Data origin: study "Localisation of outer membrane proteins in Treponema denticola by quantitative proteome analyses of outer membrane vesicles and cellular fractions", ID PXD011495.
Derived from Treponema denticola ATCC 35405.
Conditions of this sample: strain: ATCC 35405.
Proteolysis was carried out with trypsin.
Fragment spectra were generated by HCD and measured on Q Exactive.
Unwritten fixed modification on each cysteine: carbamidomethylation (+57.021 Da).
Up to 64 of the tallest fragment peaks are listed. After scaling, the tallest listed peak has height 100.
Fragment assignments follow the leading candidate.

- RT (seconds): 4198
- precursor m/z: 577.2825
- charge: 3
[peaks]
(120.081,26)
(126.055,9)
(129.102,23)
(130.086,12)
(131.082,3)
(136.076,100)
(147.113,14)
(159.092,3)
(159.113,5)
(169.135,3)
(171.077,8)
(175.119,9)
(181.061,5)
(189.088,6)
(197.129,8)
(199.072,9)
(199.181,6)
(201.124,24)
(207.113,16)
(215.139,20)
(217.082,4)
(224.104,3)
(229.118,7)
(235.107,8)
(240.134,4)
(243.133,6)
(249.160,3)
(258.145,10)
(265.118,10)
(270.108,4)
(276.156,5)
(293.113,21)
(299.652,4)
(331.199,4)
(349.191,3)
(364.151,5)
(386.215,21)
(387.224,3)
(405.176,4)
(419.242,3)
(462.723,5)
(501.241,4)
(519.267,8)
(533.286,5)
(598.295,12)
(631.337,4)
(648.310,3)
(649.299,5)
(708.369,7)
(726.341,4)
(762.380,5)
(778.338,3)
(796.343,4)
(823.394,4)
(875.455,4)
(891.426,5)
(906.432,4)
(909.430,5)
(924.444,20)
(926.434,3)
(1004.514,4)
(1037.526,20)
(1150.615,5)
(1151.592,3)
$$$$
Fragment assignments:
| m/z | ion |
|---|---|
| 120.081 | immonium F |
| 129.102 | y1-18 |
| 130.086 | y1-17 |
| 136.076 | immonium Y |
| 147.113 | y1 |
| 189.088 | a2 |
| 197.129 | int LT-18 |
| 199.072 | b2-18 |
| 207.113 | int AY-28 |
| 215.139 | int LT |
| 217.082 | b2 |
| 235.107 | int AY |
| 243.133 | int EI |
| 258.145 | y2-18 |
| 265.118 | int YE-28 |
| 270.108 | b3-18 |
| 276.156 | y2 |
| 293.113 | int YE |
| 364.151 | int AYE |
| 462.723 | y7(2+) |
| 519.267 | y8(2+) |
| 708.369 | y5 |
| 823.394 | y6 |
| 906.432 | y7-18 |
| 924.444 | y7 |
| 1037.526 | y8 |
| 1150.615 | y9 |
Rank 1: ESAYEILTDRFEEK (almost certain)
Modified residues: none
Molecular formula: C76H116N18O28
Mass error: +2.9 ppm
Cleavages seen: 8 of 13
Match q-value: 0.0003
Protein: Helicase HerA-like C-terminal domain-containing protein (TDE_1312, Q73N44)
Protein's organism: Treponema denticola
Observed mass: 1728.826 Da